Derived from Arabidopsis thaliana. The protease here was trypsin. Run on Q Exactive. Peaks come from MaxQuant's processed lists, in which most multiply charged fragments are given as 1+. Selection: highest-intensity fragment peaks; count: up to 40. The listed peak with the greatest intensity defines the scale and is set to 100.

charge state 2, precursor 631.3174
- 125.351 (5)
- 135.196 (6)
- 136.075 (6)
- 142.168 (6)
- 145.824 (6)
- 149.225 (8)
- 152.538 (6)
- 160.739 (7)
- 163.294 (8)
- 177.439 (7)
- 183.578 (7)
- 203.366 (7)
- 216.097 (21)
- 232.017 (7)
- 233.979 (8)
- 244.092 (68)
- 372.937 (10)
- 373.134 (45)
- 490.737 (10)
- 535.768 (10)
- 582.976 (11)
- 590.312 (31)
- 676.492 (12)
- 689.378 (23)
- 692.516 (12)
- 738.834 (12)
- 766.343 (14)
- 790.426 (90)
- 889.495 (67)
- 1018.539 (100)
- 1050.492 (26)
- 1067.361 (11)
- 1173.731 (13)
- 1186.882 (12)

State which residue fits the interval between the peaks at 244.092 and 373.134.
With a residue mass of 129.043, glutamate (E) matches the gap of 129.042.

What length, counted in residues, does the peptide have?
Residues: 11.

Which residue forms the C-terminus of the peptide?
K (lysine).

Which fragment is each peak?
590.312  y5
689.378  y6 +V
790.426  y7 +T
889.495  y8 +V
1018.539  y9 +E
244.092  b2 +NE
373.134  b3 +E
216.097  a2

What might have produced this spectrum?
NEEVTVNEISK (confidence 0.99)

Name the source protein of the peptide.
Probable methyltransferase PMT28 (At1g19430, Q9LN50), residues 194 to 204 (not unique: other genes encoding it, 1).

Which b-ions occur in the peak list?
b2 and b3.

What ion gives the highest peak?
m/z 1018.539 is assigned as y9, that is, the last 9 residues (EVTVNEISK), charge 1+.

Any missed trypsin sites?
The peptide contains none.